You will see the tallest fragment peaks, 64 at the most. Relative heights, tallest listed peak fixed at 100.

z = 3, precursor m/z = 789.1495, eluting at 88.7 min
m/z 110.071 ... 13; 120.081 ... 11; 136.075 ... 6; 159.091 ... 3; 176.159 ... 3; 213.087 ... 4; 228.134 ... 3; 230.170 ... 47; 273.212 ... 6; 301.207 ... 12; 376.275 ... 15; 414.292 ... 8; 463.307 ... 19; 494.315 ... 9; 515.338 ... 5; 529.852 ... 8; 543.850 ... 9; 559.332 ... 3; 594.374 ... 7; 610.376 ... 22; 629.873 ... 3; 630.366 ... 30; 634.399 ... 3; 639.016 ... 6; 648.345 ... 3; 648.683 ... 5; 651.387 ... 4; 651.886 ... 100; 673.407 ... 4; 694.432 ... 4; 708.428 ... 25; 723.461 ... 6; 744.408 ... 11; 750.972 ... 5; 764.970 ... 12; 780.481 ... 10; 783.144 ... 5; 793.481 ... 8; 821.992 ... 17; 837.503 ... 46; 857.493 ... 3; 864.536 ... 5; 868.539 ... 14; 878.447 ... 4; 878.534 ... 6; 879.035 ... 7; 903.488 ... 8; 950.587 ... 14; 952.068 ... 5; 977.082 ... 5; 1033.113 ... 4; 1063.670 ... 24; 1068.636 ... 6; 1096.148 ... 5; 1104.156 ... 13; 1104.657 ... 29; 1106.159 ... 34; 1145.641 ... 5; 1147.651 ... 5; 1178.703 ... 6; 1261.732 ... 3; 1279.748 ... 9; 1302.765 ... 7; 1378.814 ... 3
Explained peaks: 376.275 -> y1 +K[TMT6plex], 463.307 -> y2 +S, 610.376 -> y3 +F, 723.461 -> y4 +L, 780.481 -> y5 +G, 837.503 -> y6 +G, 950.587 -> y7 +L, 1063.670 -> y8 +L, 1178.703 -> y9 +D, 1279.748 -> y10 +T, 1378.814 -> y11 +V, 868.539 -> y12++ +K[TMT6plex], 651.387 -> y14+++ +TD, 1033.113 -> y15++ +L, 301.207 -> b1 +[TMT6plex]-A, 414.292 -> b2 +L, 515.338 -> b3 +T, 630.366 -> b4 +D, 494.315 -> b5++ +K[TMT6plex], 543.850 -> b6++ +V, 594.374 -> b7++ +T, 1302.765 -> b8 +D, 651.886 -> b8++, 708.428 -> b9++ +L, 764.970 -> b10++ +L, 793.481 -> b11++ +G, 821.992 -> b12++ +G, 878.534 -> b13++ +L, 952.068 -> b14++ +F, 1261.732 -> y10-H2O, 273.212 -> a1, 783.144 -> prec-H2O+++, 228.134 -> int LGG, 673.407 -> int TDK[TMT6plex]V, 120.081 -> imm. F, 230.170 -> tag ion, 879.035 -> b13++ 13C
Peptide call: [TMT6plex]-ALTDK[TMT6plex]VTDLLGGLFSK[TMT6plex] (prob. 99%)
Modifications: a TMT 6/10/11-plex tag on the N-terminus, a TMT 6/10/11-plex tag on K5 and a TMT 6/10/11-plex tag on K16; Precursor mass error: +1.3 ppm; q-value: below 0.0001; From protein: Mitochondrial import inner membrane translocase subunit TIM44 (Timm44, O35857); Species: Mus musculus; Measured neutral mass: 2364.427 Da; Order not shown by the fragments: none

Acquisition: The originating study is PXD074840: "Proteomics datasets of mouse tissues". organism=Mus musculus. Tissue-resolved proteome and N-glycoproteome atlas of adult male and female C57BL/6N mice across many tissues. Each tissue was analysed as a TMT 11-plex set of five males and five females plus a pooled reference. Tissue lysis in RIPA, acetone precipitation, trypsin digestion, TMT11plex labelling, ZIC-HILIC glycopeptide enrichment; Vanquish Neo nanoLC, Orbitrap Exploris 240, DDA stepped HCD. Conditions of this sample: strain: C57BL/6N; sex: male and female mixed in TMT set. Digestion: trypsin. Mass spectrometer Orbitrap Exploris 240, fragmentation HCD.